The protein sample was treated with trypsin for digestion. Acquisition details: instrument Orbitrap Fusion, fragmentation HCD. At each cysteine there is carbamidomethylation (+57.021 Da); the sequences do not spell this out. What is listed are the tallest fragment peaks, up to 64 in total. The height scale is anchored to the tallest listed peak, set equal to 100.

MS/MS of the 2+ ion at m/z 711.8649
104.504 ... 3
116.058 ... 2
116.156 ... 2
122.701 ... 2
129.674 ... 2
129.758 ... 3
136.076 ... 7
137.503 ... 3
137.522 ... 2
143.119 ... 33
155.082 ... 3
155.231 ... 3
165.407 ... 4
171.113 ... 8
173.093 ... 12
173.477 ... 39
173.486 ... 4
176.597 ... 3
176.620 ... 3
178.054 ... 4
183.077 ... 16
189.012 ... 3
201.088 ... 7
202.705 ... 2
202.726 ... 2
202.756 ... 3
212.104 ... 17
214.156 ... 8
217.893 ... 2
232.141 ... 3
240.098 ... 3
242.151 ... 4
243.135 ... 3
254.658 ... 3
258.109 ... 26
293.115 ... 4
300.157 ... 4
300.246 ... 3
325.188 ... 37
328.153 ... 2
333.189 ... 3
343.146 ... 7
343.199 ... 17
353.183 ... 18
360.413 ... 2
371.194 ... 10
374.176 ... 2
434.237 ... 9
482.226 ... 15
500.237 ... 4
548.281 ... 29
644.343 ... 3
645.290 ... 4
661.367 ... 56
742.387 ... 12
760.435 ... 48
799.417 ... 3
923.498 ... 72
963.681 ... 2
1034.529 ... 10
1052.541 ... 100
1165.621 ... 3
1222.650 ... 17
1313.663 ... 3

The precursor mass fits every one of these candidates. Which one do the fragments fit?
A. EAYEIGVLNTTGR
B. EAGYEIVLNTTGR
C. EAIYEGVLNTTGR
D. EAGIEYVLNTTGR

D, that is, EAGIEYVLNTTGR. For the b and y ions, the match counts are 8 for A, 10 for B, 8 for C and 14 for D.

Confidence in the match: very strong, 99%
Marked peaks: 136.076 -> immonium Y | 143.119 -> GI-28 internal | 171.113 -> GI internal | 173.093 -> a2 | 183.077 -> b2-18 | 201.088 -> b2 | 232.141 -> y2 | 240.098 -> b3-18 | 242.151 -> AGI internal | 243.135 -> IE internal | 258.109 -> b3 | 293.115 -> EY internal | 300.157 -> GIE internal | 333.189 -> y3 | 343.199 -> a4 | 353.183 -> b4-18 | 371.194 -> b4 | 434.237 -> y4 | 482.226 -> b5-18 | 500.237 -> b5 | 548.281 -> y5 | 644.343 -> y6-17 | 645.290 -> b6-18 | 661.367 -> y6 | 760.435 -> y7 | 923.498 -> y8 | 1034.529 -> y9-18 | 1052.541 -> y9 | 1165.621 -> y10 | 1222.650 -> y11